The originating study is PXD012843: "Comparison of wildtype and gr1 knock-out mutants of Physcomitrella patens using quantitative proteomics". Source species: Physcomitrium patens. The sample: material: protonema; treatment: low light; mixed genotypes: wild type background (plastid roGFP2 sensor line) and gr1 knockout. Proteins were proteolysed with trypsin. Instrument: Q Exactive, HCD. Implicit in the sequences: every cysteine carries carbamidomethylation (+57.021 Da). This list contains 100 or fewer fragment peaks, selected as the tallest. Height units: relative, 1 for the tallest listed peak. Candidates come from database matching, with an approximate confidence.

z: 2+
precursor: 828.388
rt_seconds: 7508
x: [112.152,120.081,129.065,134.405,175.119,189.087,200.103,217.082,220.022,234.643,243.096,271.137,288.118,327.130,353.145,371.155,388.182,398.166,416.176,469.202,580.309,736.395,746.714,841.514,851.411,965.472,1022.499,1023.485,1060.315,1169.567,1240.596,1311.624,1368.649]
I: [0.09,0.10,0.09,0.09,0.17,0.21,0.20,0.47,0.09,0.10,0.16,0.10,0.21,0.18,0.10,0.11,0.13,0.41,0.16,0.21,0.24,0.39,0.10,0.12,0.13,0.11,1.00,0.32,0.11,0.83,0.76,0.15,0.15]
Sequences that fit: {"SEAGAAFGNDGVYLER": 0.99}
Modifications: none | Monoisotopic mass: 1654.7587 Da | Explained intensity: 82% | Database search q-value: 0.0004 | Measured neutral mass: 1654.761 Da
Fragment annotation: {"F immonium": 120.081, "internal-AG": 129.065, "y1": 175.119, "a2": 189.087, "internal-AGA": 200.103, "b2": 217.082, "internal-AGAA": 271.137, "b3": 288.118, "b4-H2O": 327.130, "a5": 388.182, "b5-H2O": 398.166, "b5": 416.176, "b6-H2O": 469.202, "y4": 580.309, "y6": 736.395, "y7": 851.411, "y8": 965.472, "y9": 1022.499, "y10": 1169.567, "y11": 1240.596, "y12": 1311.624, "y13": 1368.649}